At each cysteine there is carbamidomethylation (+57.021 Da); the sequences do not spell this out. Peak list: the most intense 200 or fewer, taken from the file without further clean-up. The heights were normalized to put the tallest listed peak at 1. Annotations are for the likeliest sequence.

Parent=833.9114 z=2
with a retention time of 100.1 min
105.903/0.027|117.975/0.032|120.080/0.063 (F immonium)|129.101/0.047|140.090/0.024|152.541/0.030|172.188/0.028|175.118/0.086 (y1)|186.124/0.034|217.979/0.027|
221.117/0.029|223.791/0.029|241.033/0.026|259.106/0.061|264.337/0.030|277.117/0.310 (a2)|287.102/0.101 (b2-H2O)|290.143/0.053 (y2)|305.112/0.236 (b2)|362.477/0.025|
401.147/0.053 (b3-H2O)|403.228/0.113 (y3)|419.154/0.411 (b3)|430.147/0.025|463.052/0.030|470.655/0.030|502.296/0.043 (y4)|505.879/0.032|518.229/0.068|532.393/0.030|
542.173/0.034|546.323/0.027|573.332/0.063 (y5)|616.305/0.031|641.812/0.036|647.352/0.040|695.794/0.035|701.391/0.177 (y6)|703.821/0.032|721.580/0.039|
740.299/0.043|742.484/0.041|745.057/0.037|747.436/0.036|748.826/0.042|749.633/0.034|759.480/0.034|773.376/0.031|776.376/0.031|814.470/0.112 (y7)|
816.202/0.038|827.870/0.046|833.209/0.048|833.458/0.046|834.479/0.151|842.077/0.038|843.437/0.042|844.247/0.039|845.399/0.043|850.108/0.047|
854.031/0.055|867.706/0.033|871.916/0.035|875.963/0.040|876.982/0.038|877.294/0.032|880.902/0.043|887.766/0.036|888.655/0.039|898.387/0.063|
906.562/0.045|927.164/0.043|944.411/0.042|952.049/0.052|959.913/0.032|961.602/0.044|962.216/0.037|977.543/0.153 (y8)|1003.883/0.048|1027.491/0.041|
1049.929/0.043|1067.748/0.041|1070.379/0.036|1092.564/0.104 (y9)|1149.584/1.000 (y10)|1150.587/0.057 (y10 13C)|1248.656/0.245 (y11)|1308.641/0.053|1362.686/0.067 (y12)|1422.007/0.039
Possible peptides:
  (ac)-DFNVGDYIQAVLDR | 99%
Modifications: acetylation on the N-terminus | Mass error: +5.0 ppm | Intensity explained: 55%

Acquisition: The material is from Homo sapiens. Cleaved with trypsin. Fragmentation: HCD.